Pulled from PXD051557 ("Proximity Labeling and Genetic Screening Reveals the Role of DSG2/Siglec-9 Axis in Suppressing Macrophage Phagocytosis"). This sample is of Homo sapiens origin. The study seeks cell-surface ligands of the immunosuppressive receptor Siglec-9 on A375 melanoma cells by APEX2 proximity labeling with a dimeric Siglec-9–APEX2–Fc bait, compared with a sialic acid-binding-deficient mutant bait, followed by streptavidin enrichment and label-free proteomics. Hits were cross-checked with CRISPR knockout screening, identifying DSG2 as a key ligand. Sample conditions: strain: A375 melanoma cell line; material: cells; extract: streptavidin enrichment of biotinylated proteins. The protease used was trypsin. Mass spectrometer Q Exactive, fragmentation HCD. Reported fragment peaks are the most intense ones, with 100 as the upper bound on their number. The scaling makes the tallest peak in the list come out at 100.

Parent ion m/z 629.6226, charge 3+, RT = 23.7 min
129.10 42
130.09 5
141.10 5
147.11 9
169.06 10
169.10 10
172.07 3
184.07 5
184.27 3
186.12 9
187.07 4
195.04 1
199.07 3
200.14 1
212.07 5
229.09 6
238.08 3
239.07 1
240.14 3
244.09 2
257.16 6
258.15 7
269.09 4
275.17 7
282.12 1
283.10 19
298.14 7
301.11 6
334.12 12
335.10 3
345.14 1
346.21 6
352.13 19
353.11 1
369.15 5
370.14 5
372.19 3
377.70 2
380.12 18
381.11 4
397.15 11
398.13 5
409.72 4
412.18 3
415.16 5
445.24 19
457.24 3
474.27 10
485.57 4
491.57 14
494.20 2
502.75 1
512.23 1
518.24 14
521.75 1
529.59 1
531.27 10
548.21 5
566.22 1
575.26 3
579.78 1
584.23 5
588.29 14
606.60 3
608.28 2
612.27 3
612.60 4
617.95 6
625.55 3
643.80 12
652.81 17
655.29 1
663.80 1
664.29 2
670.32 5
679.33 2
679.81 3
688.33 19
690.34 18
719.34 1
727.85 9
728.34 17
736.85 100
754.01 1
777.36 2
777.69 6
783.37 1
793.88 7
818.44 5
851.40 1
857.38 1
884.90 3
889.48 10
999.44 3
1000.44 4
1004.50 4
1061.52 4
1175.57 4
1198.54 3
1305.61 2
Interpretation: EGNNPAENGDAKTDQAQK 99%
Formula: C74H119N25O33
Theoretical neutral mass: 1885.8402 Da
Error: +3.0 ppm
Matched intensity: 70%
Protein match: Non-histone chromosomal protein HMG-17 (HMGN2, P05204)
Protein positions: 65-82
Species: Homo sapiens
Observed mass: 1885.846 Da
Fragment annotation:
129.10	y1-H2O
130.09	y1-NH3
141.10	internal PA-CO
147.11	y1
169.06	b2-H2O
169.10	internal PA
172.07	internal GN
187.07	b2
200.14	internal AK
229.09	internal NN
244.09	internal EN
257.16	y2-H2O
258.15	y2-NH3
275.17	y2
283.10	b3-H2O
298.14	internal PAE
301.11	b3
345.14	internal TDQ
346.21	y3
372.19	internal GDAK
397.15	b4-H2O
398.13	b4-NH3
409.72	y7 2+
412.18	internal NPAE
415.16	b4
445.24	y8 2+
457.24	y4-NH3
474.27	y4
494.20	b5-H2O
502.75	y9 2+
529.59	y15 3+
531.27	y10 2+
566.22	b6-NH3
579.78	y11-NH3 2+
584.23	internal PAENGD
588.29	y11 2+
643.80	y12-H2O 2+
652.81	y12 2+
679.33	y13-H2O 2+
679.81	y13-NH3 2+
688.33	y13 2+
690.34	y6
727.85	y14-H2O 2+
728.34	y14-NH3 2+
736.85	y14 2+
793.88	y15 2+
818.44	y7
889.48	y8
1004.50	y9
1061.52	y10
1175.57	y11